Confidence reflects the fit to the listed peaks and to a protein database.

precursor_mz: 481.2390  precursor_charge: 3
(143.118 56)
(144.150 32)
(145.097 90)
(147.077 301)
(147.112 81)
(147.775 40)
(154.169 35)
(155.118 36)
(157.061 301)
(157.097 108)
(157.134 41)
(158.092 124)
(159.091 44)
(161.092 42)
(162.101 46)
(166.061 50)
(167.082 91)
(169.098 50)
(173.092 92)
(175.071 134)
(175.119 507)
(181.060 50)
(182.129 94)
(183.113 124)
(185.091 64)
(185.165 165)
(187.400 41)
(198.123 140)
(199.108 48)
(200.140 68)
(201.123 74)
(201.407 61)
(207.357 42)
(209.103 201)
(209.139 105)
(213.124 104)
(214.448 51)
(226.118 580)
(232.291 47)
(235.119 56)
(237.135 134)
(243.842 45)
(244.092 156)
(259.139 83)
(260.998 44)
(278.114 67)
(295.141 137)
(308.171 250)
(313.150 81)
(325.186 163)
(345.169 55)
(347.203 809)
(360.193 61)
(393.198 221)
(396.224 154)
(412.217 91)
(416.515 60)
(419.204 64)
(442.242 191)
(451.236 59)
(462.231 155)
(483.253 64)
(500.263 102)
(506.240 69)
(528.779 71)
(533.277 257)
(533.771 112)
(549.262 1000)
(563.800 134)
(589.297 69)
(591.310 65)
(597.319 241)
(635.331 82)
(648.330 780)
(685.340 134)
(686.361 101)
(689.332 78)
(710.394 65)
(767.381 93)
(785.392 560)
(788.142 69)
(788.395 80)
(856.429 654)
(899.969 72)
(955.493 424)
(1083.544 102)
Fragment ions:
ion	m/z
internal AT-CO	145.097
a2	147.077
b2-H2O	157.061
internal SP-CO	157.097
y1-NH3	158.092
internal SP-H2O	167.082
internal AT	173.092
b2	175.071
y1	175.119
internal SP	185.091
internal PQ-CO	198.123
internal AH	209.103
internal HV-CO	209.139
internal PQ	226.118
internal HV	237.135
b3-H2O	244.092
y2-NH3	259.139
internal SPQ-H2O	295.141
internal VAH	308.171
internal SPQ	313.150
internal PQV	325.186
y3	347.203
y7²⁺	393.198
internal PQVA	396.224
internal SPQV	412.217
y4	462.231
y10-H2O²⁺	533.277
y10-NH3²⁺	533.771
y5	549.262
y6	648.330
y7-H2O	767.381
y7	785.392
y8	856.429
y9	955.493
y10	1083.544
Candidate peptides:
* SSSPQVAHVSDATR: high, 99%
Mods: none
Precursor mass error: -0.4 ppm
Share of listed intensity explained: 71%
Bonds covered: 10 of 13
Taxon: Madurella mycetomatis
Measured neutral mass: 1440.695 Da

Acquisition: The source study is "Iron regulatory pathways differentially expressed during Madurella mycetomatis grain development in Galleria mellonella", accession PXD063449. In terms of species, the sample is from Madurella mycetomatis. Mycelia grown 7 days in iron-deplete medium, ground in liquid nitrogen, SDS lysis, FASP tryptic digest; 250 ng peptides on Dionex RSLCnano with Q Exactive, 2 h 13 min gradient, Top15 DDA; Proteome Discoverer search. Sample conditions: strain: MM55; material: mycelia; treatment: iron limitation; time: 7 days; medium: iron-deplete yeast nitrogen base with glucose and glutamine, pH 6.5; extract: SDS lysate, FASP tryptic digest. Proteins were cut into peptides with trypsin. For these measurements the instrument was Q Exactive and fragmentation was done by HCD.